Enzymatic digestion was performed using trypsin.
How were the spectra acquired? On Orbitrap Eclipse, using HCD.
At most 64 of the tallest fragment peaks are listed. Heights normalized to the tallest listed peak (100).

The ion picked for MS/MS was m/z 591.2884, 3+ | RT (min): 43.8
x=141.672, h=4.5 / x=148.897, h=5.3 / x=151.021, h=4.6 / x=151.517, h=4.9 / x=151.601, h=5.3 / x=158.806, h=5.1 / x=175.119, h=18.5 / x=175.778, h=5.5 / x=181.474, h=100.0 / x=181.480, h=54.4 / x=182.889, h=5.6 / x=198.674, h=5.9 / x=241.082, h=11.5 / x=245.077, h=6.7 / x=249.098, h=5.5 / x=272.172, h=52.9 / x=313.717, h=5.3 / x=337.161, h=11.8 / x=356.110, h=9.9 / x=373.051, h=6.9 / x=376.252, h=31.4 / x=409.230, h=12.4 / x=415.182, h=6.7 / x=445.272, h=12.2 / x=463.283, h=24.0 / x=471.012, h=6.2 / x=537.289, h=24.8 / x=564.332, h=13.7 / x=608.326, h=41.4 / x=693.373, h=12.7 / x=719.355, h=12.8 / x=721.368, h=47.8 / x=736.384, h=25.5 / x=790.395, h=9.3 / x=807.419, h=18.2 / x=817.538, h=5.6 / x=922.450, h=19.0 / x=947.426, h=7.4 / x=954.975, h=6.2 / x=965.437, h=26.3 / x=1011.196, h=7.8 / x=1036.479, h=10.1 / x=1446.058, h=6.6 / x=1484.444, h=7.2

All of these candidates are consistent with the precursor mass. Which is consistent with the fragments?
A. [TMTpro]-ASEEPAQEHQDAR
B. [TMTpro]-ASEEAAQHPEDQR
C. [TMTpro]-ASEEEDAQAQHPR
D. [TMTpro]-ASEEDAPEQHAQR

C, namely [TMTpro]-ASEEEDAQAQHPR.

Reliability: very strong, 99%
Assignments: y1 (175.119); int. ED (245.077); y2 (272.172); int. AQH (337.161); b1 (376.252); y3 (409.230); b2-H2O (445.272); b2 (463.283); y4 (537.289); a3 (564.332); y5 (608.326); a4 (693.373); y6-NH3 (719.355); b4 (721.368); y6 (736.384); y7-NH3 (790.395); y7 (807.419); y8 (922.450); b6-H2O (947.426); b6 (965.437); b7 (1036.479)